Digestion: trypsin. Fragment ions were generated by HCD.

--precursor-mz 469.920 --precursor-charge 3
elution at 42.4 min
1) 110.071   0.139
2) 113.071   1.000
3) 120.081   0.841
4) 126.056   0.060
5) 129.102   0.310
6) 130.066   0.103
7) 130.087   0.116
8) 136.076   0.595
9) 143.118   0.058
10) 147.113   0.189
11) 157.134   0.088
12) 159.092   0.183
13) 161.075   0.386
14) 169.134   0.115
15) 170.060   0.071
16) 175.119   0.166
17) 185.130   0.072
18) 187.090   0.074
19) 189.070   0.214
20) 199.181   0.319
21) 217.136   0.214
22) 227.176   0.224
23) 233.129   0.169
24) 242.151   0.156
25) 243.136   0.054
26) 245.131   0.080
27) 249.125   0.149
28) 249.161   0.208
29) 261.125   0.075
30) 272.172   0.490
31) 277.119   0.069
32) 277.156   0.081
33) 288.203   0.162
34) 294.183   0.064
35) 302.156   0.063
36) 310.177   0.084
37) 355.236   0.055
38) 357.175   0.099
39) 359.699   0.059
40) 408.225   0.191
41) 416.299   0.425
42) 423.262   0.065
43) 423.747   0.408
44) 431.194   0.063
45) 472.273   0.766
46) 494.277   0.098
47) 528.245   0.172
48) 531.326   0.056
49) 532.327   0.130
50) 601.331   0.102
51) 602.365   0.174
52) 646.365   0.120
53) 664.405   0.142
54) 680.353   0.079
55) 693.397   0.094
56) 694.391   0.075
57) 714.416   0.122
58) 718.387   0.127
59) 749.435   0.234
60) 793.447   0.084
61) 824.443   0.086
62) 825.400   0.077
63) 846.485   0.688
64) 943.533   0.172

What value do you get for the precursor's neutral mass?
1406.738 Da, calculated as (m/z − 1.00728) × 3.

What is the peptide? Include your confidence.
* GMIYPPFADIRK, 99%

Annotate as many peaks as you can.
120.081 imm(F), 472.273 y8²⁺, 846.485 y7, 136.076 imm(Y), 416.299 y3, 423.747 y7²⁺, 161.075 a2, 129.102 y1-H2O, 749.435 y6, 189.070 b2, 217.136 MI-CO internal, 249.161 IY-CO internal, 147.113 y1, 602.365 y5, 528.245 PPFAD internal, 943.533 y8, 233.129 YP-CO internal, 130.087 y1-NH3, 277.156 IY internal, 245.131 MI internal, 261.125 YP internal, 431.194 PFAD internal, 302.156 b3, 531.326 y4

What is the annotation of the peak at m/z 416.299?
The ion y3 gives the peak at m/z 416.299; it corresponds to the last 3 residues (IRK), charge 1+.

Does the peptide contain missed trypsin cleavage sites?
1, after R11.

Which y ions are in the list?
y1, y3, y4, y5, y6, y7 and y8.